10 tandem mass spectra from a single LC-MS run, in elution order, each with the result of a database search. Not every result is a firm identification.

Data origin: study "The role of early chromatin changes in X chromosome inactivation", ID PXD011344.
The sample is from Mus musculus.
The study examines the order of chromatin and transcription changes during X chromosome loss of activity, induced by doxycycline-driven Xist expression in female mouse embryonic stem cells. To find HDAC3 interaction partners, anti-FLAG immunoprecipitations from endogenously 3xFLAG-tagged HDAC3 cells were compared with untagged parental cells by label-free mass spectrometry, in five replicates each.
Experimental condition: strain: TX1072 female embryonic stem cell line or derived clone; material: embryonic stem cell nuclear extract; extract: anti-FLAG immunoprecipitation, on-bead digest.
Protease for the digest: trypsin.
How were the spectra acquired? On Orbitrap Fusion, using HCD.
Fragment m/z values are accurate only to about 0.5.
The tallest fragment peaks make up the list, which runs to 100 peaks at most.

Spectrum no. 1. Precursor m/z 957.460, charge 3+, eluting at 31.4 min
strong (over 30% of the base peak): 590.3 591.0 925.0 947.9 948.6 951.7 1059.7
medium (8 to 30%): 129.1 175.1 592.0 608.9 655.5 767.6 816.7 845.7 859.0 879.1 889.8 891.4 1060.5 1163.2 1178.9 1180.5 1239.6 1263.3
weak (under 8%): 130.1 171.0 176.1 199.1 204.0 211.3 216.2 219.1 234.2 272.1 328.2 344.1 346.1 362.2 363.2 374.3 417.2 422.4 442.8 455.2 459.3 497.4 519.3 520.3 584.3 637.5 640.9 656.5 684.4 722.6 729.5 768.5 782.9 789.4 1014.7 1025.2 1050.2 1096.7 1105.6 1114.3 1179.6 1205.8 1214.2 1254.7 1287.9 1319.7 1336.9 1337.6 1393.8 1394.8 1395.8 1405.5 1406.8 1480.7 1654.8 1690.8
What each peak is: 129.1 (y1-18) | 171.0 (a2) | 199.1 (b2) | 216.2 (y2-18) | 234.2 (y2) | 344.1 (y3-18) | 346.1 (b3) | 362.2 (y3) | 417.2 (b4) | 637.5 (y6-18) | 655.5 (y6) | 656.5 (y6 iso1) | 767.6 (y14-98^2) | 789.4 (b7) | 816.7 (y14^2) | 845.7 (b15-18^2) | 859.0 (y23-98^3) | 891.4 (y23^3 or y24-98^3) | 925.0 (precursor-98^3) | 951.7 (precursor-18^3) | 1025.2 (b18^2) | 1059.7 (b19-98^2) | 1096.7 (y19-18^2) | 1105.6 (y19^2) | 1114.3 (y20-98^2) | 1163.2 (y20^2) | 1178.9 (y21-98^2) | 1214.2 (y22-98^2) | 1239.6 (b11) | 1263.3 (y22^2) | 1287.9 (y23-98^2)
Plausible peptides:
  TPFAEDQLHTVPERSPENS(+79.97)PPVKSK	likely
  TPFAEDQLHTVPERS(+79.97)PENSPPVKSK	unlikely
Species: Mus musculus

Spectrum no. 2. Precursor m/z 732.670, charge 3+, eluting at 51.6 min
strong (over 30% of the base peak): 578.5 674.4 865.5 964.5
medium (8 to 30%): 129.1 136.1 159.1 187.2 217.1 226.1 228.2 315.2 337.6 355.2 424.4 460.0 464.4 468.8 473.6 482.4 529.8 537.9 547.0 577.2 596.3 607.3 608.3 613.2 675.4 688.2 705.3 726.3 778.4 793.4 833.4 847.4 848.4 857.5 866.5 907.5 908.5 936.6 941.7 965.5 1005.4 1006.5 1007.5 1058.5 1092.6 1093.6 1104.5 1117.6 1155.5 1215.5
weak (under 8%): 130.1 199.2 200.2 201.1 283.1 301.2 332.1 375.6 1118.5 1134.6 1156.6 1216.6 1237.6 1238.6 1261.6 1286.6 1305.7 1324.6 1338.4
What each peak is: 136.1 (imm(Y)) | 217.1 (y2-98) | 315.2 (y2) | 332.1 (y3-98) | 537.9 (b11-18^2) | 547.0 (b11^2) | 577.2 (y4) | 578.5 (b6) | 596.3 (b12^2) | 607.3 (y5-98) | 705.3 (y5) | 778.4 (b8) | 793.4 (y7-98) | 847.4 (b9-18) | 865.5 (b9) | 866.5 (b9 iso1) | 907.5 (y8-98) | 908.5 (y8-98 iso1) | 941.7 (b18^2) | 964.5 (b10) | 965.5 (b10 iso1) | 1005.4 (y8) | 1006.5 (y9-98) | 1007.5 (y9-98 iso1) | 1092.6 (b11) | 1093.6 (b11 iso1) | 1104.5 (y9) | 1134.6 (y10-98) | 1215.5 (y10-17) | 1216.6 (y10-17 iso1) | 1305.7 (b13)
Plausible peptides:
  GSYRGGSISVQVNSVKFDS(+79.97)E	probable
Explained intensity: 54%
Bond coverage: 10 of 19
Species: Mus musculus

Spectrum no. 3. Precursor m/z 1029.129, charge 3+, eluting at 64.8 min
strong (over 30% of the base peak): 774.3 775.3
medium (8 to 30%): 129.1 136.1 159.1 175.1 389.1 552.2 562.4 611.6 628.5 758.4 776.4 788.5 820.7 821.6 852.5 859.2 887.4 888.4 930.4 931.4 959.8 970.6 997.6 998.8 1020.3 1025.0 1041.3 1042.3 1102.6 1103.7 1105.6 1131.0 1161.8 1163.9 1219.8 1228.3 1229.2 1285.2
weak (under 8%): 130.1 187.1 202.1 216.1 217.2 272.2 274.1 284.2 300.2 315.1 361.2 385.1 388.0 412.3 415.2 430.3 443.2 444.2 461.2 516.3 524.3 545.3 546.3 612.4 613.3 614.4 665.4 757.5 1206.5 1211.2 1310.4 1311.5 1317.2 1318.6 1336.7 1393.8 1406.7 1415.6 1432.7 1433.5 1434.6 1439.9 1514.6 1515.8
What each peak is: 136.1 (imm(Y)) | 159.1 (imm(W)) | 175.1 (y1) | 274.1 (b2) | 361.2 (y3) | 389.1 (b3) | 524.3 (a4) | 545.3 (y5-17) | 552.2 (b4) | 562.4 (y5) | 665.4 (b5) | 774.3 (y7) | 775.3 (y7 iso1) | 852.5 (y16^2) | 887.4 (y8) | 888.4 (y8 iso1) | 1102.6 (y10) | 1103.7 (y10 iso1) | 1318.6 (y12) | 1415.6 (y13-17) | 1432.7 (y13) | 1433.5 (y13 iso1)
Plausible peptides:
  SWDYIEGQTEATATVNSESQIPDSNGER at M+1	probable
Explained intensity: 39%
Bond coverage: 13 of 27
Species: Mus musculus

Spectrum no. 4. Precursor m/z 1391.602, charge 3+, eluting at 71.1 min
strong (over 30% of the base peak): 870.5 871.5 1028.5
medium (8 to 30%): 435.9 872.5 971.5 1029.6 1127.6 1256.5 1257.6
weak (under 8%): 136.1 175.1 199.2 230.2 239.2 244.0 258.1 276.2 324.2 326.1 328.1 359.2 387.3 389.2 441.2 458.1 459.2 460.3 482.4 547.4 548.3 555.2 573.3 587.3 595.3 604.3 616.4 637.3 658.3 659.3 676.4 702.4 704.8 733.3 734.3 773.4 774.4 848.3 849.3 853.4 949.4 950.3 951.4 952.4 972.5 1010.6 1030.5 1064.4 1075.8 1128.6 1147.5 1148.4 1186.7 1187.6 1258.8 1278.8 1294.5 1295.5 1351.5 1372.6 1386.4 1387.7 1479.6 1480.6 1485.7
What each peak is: 136.1 (imm(Y)) | 175.1 (y1) | 239.2 (b2) | 276.2 (y2) | 326.1 (b3) | 387.3 (y7^2) | 389.2 (y3) | 435.9 (y8^2) | 441.2 (b4) | 460.3 (y4) | 547.4 (y5) | 548.3 (y5 iso1) | 604.3 (b5) | 658.3 (y6-18) | 659.3 (y6-18 iso1) | 676.4 (y6) | 733.3 (b6) | 734.3 (b6 iso1) | 773.4 (y7) | 774.4 (y7 iso1) | 848.3 (b7) | 849.3 (b7 iso1) | 853.4 (y8-17) | 870.5 (y8) | 871.5 (y8 iso1) | 949.4 (b8) | 950.3 (b8 iso1) | 971.5 (y9) | 1010.6 (y10-18) | 1028.5 (y10) | 1029.6 (y10 iso1) | 1064.4 (b9) | 1127.6 (y11) | 1128.6 (y11 iso1) | 1147.5 (b10-18) | 1256.5 (y12 or y23-18^2) | 1294.5 (b11) | 1295.5 (b11 iso1) | 1351.5 (b12) | 1479.6 (b14)
Plausible peptides:
  HTSDYEDTDTEGGAYTDQELDETLNDEVGTPPESAITR at M+1	probable
Explained intensity: 79%
Bond coverage: 22 of 37
Species: Mus musculus

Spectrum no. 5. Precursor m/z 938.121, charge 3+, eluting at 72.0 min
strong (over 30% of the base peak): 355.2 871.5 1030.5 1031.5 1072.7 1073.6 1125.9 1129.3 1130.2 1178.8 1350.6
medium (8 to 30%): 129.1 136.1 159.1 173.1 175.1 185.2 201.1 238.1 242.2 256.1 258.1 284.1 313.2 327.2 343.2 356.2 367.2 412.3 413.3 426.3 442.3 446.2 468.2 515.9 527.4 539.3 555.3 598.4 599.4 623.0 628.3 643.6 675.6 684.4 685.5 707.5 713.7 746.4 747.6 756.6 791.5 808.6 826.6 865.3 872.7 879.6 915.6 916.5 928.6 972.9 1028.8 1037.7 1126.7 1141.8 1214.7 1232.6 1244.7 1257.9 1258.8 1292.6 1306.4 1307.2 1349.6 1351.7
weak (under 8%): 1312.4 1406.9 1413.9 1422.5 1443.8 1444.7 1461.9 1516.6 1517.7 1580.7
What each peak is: 173.1 (a2) | 175.1 (y1) | 201.1 (b2) | 367.2 (b4-18) | 515.9 (y9^2) | 555.3 (b6) | 623.0 (y11^2) | 871.5 (y24^3) | 915.6 (y16^2) | 972.9 (y17^2) | 1030.5 (y9) | 1031.5 (y9 iso1) | 1072.7 (y19^2) | 1129.3 (y20^2) | 1178.8 (y21^2) | 1244.7 (y11) | 1257.9 (y23^2) | 1306.4 (y24^2) | 1349.6 (y25^2)
Plausible peptides:
  LSPSAVLAQDFSVDHVDPGEETVENR at M+1	probable
  LSPSAVLAQ(+0.98)DFSVDHVDPGEETVENR	unlikely
Explained intensity: 38%
Bond coverage: 11 of 25
Species: Mus musculus

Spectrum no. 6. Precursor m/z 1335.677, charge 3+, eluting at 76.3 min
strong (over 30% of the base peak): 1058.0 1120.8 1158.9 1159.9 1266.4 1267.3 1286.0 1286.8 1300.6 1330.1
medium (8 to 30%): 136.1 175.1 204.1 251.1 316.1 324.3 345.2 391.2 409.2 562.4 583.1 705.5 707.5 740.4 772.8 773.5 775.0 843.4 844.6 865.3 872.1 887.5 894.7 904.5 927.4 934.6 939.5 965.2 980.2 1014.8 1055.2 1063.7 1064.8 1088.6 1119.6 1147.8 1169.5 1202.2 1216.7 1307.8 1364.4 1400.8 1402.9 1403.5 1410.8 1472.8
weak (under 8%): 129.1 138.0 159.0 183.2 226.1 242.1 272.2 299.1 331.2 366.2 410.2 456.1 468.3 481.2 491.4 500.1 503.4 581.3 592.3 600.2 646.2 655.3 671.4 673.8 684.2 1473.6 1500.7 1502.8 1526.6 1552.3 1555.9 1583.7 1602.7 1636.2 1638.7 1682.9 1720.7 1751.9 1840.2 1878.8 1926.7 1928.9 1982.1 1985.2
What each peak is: 136.1 (imm(Y)) | 175.1 (y1) | 251.1 (b2) | 391.2 (b4-18) | 409.2 (b4) | 562.4 (y5) | 705.5 (y19^3) | 773.5 (b8-18) | 904.5 (b9) | 939.5 (y17^2) | 980.2 (y18-18^2) | 1014.8 (b19^2) | 1055.2 (b20-18^2) | 1058.0 (y19^2) | 1088.6 (y10) | 1119.6 (b11) | 1120.8 (b21^2) | 1169.5 (y11-18) | 1202.2 (b22^2) | 1216.7 (b12) | 1266.4 (b23^2) | 1402.9 (a14) | 1472.8 (y14) | 1583.7 (y15-18)
Plausible peptides:
  LHSAPGLDLSKPLTAEMEHVLYEPSTVPVSQDSSNVR at M+1	probable
Explained intensity: 30%
Bond coverage: 14 of 36
Species: Mus musculus

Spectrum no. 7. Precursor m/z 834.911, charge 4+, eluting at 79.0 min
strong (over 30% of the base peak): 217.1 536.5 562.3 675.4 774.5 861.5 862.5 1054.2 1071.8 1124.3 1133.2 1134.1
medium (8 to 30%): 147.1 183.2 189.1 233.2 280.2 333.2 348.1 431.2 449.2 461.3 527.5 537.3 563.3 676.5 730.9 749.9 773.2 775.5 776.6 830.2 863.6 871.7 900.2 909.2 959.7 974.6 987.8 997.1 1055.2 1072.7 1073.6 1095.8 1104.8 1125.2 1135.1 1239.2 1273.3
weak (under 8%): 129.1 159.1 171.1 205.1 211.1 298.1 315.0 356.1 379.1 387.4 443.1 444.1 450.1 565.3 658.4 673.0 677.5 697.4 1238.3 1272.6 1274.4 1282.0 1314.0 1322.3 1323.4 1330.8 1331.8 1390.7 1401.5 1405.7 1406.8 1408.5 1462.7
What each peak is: 129.1 (y1-18) | 147.1 (y1) | 189.1 (a2) | 217.1 (b2) | 333.2 (y3) | 348.1 (b3) | 431.2 (b4-18) | 449.2 (b4) | 450.1 (b4 iso1) | 461.3 (y4) | 536.5 (y10^2) | 562.3 (y5) | 563.3 (y5 iso1) | 658.4 (y6-17) | 673.0 (y13^2) | 675.4 (y6) | 676.5 (y6 iso1) | 774.5 (y7) | 775.5 (y7 iso1) | 861.5 (y8) | 862.5 (y8 iso1) | 959.7 (b25^3) | 974.6 (y9) | 997.1 (b16^2) | 1054.2 (b17^2) | 1071.8 (y10) | 1072.7 (y10 iso1) | 1133.2 (b19^2) | 1273.3 (b22-18^2) | 1282.0 (b22^2)
Plausible peptides:
  SEMTPEELQKREEEEFN(+0.98)TGPLSVLTQSVK	possible
  SEMTPEELQ(+0.98)KREEEEFNTGPLSVLTQSVK	unlikely

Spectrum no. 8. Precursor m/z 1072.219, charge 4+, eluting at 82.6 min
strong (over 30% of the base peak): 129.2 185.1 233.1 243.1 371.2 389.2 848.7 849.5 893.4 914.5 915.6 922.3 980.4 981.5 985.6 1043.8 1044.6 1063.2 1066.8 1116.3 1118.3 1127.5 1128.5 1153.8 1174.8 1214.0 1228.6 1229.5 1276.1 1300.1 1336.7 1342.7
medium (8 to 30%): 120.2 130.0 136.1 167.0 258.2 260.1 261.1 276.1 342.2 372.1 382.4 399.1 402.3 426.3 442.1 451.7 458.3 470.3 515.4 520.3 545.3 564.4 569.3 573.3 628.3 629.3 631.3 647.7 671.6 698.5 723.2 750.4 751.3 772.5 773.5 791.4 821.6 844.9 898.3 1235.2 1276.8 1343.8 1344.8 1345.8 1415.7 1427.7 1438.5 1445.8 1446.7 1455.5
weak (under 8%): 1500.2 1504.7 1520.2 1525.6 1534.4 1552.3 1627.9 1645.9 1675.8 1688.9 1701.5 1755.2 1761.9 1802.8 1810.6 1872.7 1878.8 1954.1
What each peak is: 120.2 (imm(F)) | 129.2 (y1-18) | 233.1 (a2) | 243.1 (b2-18) | 258.2 (y2-18) | 276.1 (y2) | 371.2 (b3-18) | 389.2 (y3) | 442.1 (b4-18) | 520.3 (y4) | 564.4 (y9^2) | 631.3 (y5-18) | 893.4 (y7) | 980.4 (y8) | 981.5 (y8 iso1) | 1127.5 (y9) | 1128.5 (y9 iso1) | 1228.6 (y10) | 1229.5 (y10 iso1) | 1276.1 (y33^3) | 1345.8 (b24-18^2) | 1446.7 (b26-18^2) | 1455.5 (b26^2) | 1504.7 (a14) | 1520.2 (b27-18^2) | 1552.3 (y27^2)
Plausible peptides:
  EMQADDELLHPVGPDDKITETEEDSDFTFSDEEMLEK at M+1	probable
Explained intensity: 34%
Bond coverage: 10 of 36
Species: Mus musculus

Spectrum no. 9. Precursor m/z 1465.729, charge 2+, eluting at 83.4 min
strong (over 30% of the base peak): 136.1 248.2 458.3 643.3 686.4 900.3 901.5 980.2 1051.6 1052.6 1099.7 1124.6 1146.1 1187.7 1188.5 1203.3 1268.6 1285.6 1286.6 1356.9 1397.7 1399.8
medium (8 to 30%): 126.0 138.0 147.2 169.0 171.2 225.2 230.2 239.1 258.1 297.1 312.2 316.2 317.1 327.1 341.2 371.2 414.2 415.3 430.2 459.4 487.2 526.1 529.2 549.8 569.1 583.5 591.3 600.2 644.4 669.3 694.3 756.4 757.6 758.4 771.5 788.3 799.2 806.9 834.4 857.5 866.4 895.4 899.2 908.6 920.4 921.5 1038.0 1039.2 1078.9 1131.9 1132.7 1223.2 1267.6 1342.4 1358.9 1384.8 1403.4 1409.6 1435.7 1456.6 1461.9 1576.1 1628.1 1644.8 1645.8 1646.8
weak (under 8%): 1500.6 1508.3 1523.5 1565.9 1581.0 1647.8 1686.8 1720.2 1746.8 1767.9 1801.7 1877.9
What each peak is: 136.1 (imm(Y)) | 147.2 (y1) | 248.2 (y2) | 317.1 (b3) | 430.2 (b4) | 458.3 (y4) | 459.4 (y4 iso1) | 487.2 (b5) | 600.2 (b6) | 643.3 (y6) | 644.4 (y6 iso1) | 920.4 (y8) | 1051.6 (y9) | 1267.6 (b13-18) | 1268.6 (b13-17) | 1285.6 (b13) | 1286.6 (b13 iso1) | 1399.8 (y27^2) | 1644.8 (y15) | 1645.8 (y15 iso1)
Plausible peptides:
  MGQLGLGNQTDAVPSPAQIMYNGQPITK at M+1	possible
  MGQLGLGNQTDAVPSPAQIMYN(+0.98)GQPITK	unlikely
  MGQLGLGNQ(+0.98)TDAVPSPAQIMYNGQPITK	unlikely
  MGQLGLGNQTDAVPSPAQIMYNGQ(+0.98)PITK	unlikely

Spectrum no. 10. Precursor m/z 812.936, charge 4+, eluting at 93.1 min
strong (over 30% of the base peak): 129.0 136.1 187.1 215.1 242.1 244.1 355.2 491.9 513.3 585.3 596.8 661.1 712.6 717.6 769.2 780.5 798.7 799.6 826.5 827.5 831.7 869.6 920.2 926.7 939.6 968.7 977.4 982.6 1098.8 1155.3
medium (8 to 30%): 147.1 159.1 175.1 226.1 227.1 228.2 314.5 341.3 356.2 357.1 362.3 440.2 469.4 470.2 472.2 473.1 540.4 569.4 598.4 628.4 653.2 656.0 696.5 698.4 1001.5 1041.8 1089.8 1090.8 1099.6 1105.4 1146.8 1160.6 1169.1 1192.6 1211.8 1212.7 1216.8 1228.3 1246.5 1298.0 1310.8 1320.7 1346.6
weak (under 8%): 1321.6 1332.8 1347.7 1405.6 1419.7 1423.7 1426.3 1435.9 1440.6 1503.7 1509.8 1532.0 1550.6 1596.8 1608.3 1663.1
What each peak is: 129.0 (y1-18) | 147.1 (y1) | 226.1 (y2-18) | 227.1 (y2-17) | 244.1 (y2) | 472.2 (b4) | 491.9 (y8^2) | 513.3 (y4) | 585.3 (b5) | 598.4 (y10^2) | 628.4 (y5) | 656.0 (y11^2) | 698.4 (b6) | 712.6 (y12^2) | 769.2 (y13^2) | 826.5 (b7) | 869.6 (y15^2) | 926.7 (y16^2) | 939.6 (b8) | 977.4 (y17^2) | 982.6 (y8) | 1041.8 (y18^2) | 1098.8 (y19^2) | 1155.3 (y20^2) | 1211.8 (y21^2) | 1246.5 (b22^2) | 1310.8 (y11 or b23^2) | 1423.7 (y12)
Plausible peptides:
  LDDQILQLLNETNNSLIDNVPEKDLRPK at M+1	confident
Explained intensity: 43%
Bond coverage: 20 of 27
Species: Mus musculus